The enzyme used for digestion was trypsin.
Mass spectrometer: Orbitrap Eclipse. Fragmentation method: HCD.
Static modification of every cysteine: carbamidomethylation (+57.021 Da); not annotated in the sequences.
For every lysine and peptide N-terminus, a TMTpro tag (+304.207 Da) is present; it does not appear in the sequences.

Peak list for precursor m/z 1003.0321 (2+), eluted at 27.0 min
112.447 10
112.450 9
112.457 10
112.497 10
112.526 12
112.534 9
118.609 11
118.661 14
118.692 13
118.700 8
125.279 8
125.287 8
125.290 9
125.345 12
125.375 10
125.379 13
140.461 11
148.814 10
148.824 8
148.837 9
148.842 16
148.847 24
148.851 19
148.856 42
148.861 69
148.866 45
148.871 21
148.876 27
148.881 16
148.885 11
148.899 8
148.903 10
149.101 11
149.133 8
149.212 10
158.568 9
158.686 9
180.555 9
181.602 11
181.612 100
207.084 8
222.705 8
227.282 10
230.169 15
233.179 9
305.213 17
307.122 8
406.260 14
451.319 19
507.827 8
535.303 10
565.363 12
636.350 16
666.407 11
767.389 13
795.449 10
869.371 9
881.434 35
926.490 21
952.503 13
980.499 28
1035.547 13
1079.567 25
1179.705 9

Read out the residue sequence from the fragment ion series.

Since the precursor at m/z 1003.0321 has charge 2+, its neutral mass is 2004.050 Da.

y ladder, starting at 19.018 for water plus a proton, read from the C-terminus:
y1 451.319: +432.301 = K(+304.21)
y2 565.363: +114.044 = N
y3 666.407: +101.044 = T
y4 795.449: +129.042 = E
y5 926.490: +131.041 = M
Interval from the last y ion to the full peptide (MH+): 1078.57 = residues not identified by this step

In the b series, reading runs from the N-terminus and begins at a proton (1.007):
b1 406.260: +405.253 = T with the terminal +304.21
b2 535.303: +129.043 = E
b3 636.350: +101.047 = T
b4 767.389: +131.039 = M
b5 881.434: +114.045 = N
b6 980.499: +99.065 = V
b7 1079.567: +99.068 = V

So the match is TETMNVVMETNK, and its mass works out to 2004.052 Da.

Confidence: very strong
Explained peaks: 305.213 tag ion, 406.260 b1, 451.319 y1, 535.303 b2, 565.363 y2, 636.350 b3, 666.407 y3, 767.389 b4, 795.449 y4, 881.434 b5, 926.490 y5, 952.503 a6, 980.499 b6, 1079.567 b7